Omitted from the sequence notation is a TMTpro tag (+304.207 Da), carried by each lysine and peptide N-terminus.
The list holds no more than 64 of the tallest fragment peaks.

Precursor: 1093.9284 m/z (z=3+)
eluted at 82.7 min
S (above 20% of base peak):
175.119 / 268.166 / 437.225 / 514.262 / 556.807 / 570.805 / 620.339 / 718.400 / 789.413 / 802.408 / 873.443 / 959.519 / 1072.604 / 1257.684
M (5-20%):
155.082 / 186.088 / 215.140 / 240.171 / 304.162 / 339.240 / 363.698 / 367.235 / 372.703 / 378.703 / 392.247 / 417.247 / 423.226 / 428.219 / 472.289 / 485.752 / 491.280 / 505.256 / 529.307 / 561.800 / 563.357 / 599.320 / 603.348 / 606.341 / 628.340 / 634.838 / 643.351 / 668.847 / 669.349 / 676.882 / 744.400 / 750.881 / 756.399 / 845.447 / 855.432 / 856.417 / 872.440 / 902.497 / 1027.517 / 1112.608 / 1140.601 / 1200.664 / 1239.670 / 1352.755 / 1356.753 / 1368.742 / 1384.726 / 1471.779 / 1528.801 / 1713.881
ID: SHNTEPGLVLTLGQGDVGQLGLGESVLER - very strong
Molecular formula: C135[13C]7H236N38[15N]2O48; Theoretical neutral mass: 3278.7431 Da; Mass error: +6.2 ppm; Bond coverage: 24 of 28; Precursor neutral mass: 3278.763 Da; Residues whose order the peaks leave open: T11-L12, G13-Q14, G23-E24, S25-V26
Identified fragments: 175.119 (y1); 304.162 (y2); 417.247 (y3); 603.348 (y5); 789.413 (y7); 902.497 (y8); 959.519 (y9); 1072.604 (y10); 1200.664 (y11); 1257.684 (y12); 1356.753 (y13); 1471.779 (y14); 1528.801 (y15); 1713.881 (y17); 392.247 (b1); 529.307 (b2); 643.351 (b3); 744.400 (b4); 372.703 (b4(2+)); 873.443 (b5); 437.225 (b5(2+)); 485.752 (b6(2+)); 1027.517 (b7); 514.262 (b7(2+)); 1140.601 (b8); 570.805 (b8(2+)); 1239.670 (b9); 620.339 (b9(2+)); 1352.755 (b10); 676.882 (b10(2+)); 363.698 (b4-18(2+)); 855.432 (b5-18); 856.417 (b5-17); 428.219 (b5-18(2+)); 505.256 (b7-18(2+)); 561.800 (b8-18(2+)); 718.400 (b11-18(2+)); 845.447 (a5); 1112.608 (a8); 155.082 (internal-PG); 186.088 (internal-GQ); 215.140 (internal-LT); 268.166 (internal-PGL); 367.235 (internal-PGLV)

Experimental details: The analysed material came from Mus musculus. Conditions of this sample: run type: fraction series; material: liver; fraction: 40. Digestion protease: trypsin. Instrument and fragmentation method: Orbitrap Exploris 480, HCD.